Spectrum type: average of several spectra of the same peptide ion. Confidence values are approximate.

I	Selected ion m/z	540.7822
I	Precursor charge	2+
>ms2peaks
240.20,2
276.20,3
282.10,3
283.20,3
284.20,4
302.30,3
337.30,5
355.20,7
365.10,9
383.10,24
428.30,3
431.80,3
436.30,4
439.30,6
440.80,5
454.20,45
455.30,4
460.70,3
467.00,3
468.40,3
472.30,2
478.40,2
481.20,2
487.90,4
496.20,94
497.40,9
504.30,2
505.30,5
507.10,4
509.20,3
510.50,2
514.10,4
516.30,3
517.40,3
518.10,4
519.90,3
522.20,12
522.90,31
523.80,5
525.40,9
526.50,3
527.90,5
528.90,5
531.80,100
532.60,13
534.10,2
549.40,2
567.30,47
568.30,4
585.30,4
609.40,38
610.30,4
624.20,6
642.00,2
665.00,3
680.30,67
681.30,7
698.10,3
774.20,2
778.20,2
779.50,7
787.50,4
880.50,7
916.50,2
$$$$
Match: EATVALGYEK
Certainty: high, 99%
Lower-ranked matches: none found
Modified residues: none | Calculated monoisotopic mass: 1079.5499 Da | Share of listed intensity explained: 71% | Bond coverage: 7 of 9 | Organism: Schizosaccharomyces pombe
Peak labels: {"prec-H2O++": 531.80, "y4+": 496.20, "y6+": 680.30, "b6-H2O+": 567.30, "b5-H2O+": 454.20, "y5+": 609.40, "b4-H2O+": 383.10, "y4+ isotope": 497.40, "y7+": 779.50, "y8+": 880.50, "y6+ isotope": 681.30, "y3+": 439.30, "y5+ isotope": 610.30, "b5-H2O+ isotope": 455.30, "b6-H2O+ isotope": 568.30, "b8-H2O+": 787.50, "b6+": 585.30, "b3-H2O+": 284.20, "y2+": 276.20, "b3+": 302.30, "b9-H2O+": 916.50, "b5+": 472.30}

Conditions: The sample analysed here came from Schizosaccharomyces pombe. The fragmentation method was CID. Fragment tolerance: 0.5 m/z.